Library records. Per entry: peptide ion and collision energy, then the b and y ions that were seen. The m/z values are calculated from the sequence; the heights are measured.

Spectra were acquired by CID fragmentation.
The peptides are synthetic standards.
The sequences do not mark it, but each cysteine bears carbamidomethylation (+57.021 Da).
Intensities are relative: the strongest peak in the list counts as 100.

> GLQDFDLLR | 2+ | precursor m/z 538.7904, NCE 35
171.113 5 b_2
175.119 6 y_1
288.203 12 y_2
299.171 9 b_3
401.287 8 y_3
414.198 9 b_4
453.738 100 y_7^2
510.280 4 y_8^2
516.314 21 y_4
561.267 9 b_5
663.382 14 y_5
676.294 3 b_6
778.409 44 y_6
789.378 6 b_7
902.462 8 b_8
906.468 18 y_7

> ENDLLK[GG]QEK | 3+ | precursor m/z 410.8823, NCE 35
147.113 2 y_1
202.611 1 y_3^2
244.093 1 b_2
276.155 7 y_2
323.680 100 y_4^2
380.222 65 y_5^2
404.214 11 y_3
436.764 9 y_6^2
472.204 2 b_4
478.246 1 b_7^2
494.277 9 y_7^2
542.767 1 b_8^2
551.299 1 y_8^2
585.288 3 b_5
646.352 1 y_4

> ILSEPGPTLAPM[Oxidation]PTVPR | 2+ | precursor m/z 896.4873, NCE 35
272.172 4 y_2
443.250 2 b_4
472.288 2 y_4
569.341 7 y_5
597.324 2 b_6
598.329 2 y_11^2
675.366 100 y_13^2
739.887 4 y_14^2
783.403 8 y_15^2
795.425 3 b_8
813.429 37 y_7
839.945 2 y_16^2
884.466 22 y_8
908.509 5 b_9
979.546 13 b_10
997.550 6 y_9
1195.650 9 y_11
1223.634 5 b_12
1252.672 4 y_12
1320.687 2 b_13
1349.725 28 y_13
1520.803 10 b_15

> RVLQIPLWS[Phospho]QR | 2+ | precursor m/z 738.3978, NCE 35
256.177 2 b_2
303.178 26 y_2
354.232 1 b_6^2
369.261 2 b_3
470.176 12 y_3
490.242 1 y_7^2
497.319 19 b_4
503.813 3 b_8^2
554.271 2 y_8^2
587.313 4 b_9^2
610.404 100 b_5
651.342 2 b_10^2
656.255 7 y_4
707.456 12 b_6
769.339 6 y_5
820.540 15 b_7
866.392 79 y_6
979.476 11 y_7
1006.620 21 b_8
1107.535 1 y_8
1220.619 3 y_9
1301.677 1 b_10
1319.687 1 y_10

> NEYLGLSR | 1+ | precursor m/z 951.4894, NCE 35
407.156 14 b_3
432.257 2 y_4
520.240 2 b_4
545.341 4 y_5
577.262 3 b_5
690.346 7 b_6
708.404 100 y_6
777.378 3 b_7
837.446 4 y_7

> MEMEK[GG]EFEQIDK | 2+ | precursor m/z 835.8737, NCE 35
261.090 8 b_2
262.140 8 y_2
375.224 10 y_3
390.200 1 y_6^2
392.131 4 b_3
503.282 24 y_4
521.173 6 b_4
575.791 10 y_8^2
632.325 26 y_5
640.312 4 y_9^2
648.765 9 b_9^2
705.307 1 b_10^2
705.832 71 y_10^2
762.821 2 b_11^2
763.311 18 b_5
770.353 7 y_11^2
779.393 100 y_6
892.354 12 b_6
908.436 45 y_7
1039.422 12 b_7
1150.574 32 y_8
1168.465 16 b_8
1279.616 17 y_9
1296.524 9 b_9
1409.608 16 b_10
1410.657 18 y_10
1524.635 11 b_11

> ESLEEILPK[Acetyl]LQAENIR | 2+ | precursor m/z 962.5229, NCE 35
402.246 2 y_3
459.209 1 b_4
531.289 2 y_4
555.817 3 y_9^2
588.251 2 b_5
602.326 6 y_5
701.335 11 b_6
730.384 10 y_6
797.944 1 y_13^2
814.419 25 b_7
843.468 5 y_7
1013.574 1 y_8
1081.578 3 b_9
1110.627 100 y_9
1194.662 5 b_10
1223.711 23 y_10
1322.720 3 b_11
1336.795 3 y_11
1393.757 1 b_12
1465.837 2 y_12
1522.800 1 b_13
1749.927 1 b_15